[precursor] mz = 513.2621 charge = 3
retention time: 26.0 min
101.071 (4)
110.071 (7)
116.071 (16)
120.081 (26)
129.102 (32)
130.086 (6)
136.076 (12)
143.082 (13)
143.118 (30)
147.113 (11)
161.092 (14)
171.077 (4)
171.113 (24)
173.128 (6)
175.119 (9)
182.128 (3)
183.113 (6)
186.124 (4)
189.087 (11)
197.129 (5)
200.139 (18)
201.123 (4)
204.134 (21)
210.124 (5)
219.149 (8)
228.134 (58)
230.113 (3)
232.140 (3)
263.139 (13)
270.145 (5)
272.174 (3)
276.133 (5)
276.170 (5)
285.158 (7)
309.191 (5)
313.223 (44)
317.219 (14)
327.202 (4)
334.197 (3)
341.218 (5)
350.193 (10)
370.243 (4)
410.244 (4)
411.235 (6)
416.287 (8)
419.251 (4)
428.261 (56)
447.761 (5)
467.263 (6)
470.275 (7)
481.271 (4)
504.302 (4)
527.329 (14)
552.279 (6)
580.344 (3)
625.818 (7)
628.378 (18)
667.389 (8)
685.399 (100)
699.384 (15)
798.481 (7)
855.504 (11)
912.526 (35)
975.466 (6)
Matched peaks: [(129.102, "y1-H2O"), (120.081, "imm F"), (204.134, "y2"), (161.092, "a2"), (317.219, "y3"), (189.087, "b2"), (147.113, "y1"), (416.287, "y4"), (625.818, "y11^2"), (552.279, "y10^2"), (130.086, "y1-NH3"), (975.466, "y9"), (270.145, "b3-H2O"), (171.077, "b2-H2O"), (186.124, "y2-H2O")]
Sequence: STVFKDDDDVVIGK
Match probability: 99%
Could also be: none
Mods: none
Formula: C67H108N16O25
Theoretical neutral mass: 1536.7672 Da
Mass error: -1.7 ppm
Share of listed intensity explained: 21%
Backbone bonds with an ion: 8 of 13
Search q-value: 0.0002
Protein: Actin-related protein 2/3 complex subunit 2 (ARPC2, O15144)
Location: 166-179
Measured neutral mass: 1536.764 Da

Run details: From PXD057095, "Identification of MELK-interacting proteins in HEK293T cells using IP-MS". The sample was sourced from Homo sapiens. Experimental condition: strain: HEK293T; material: cell lysate; extract: anti-FLAG immunoprecipitate, 3×FLAG peptide eluate; time: 48 h after transfection. Protein digestion was performed with trypsin. MS instrument: Q Exactive HF | fragmentation: HCD.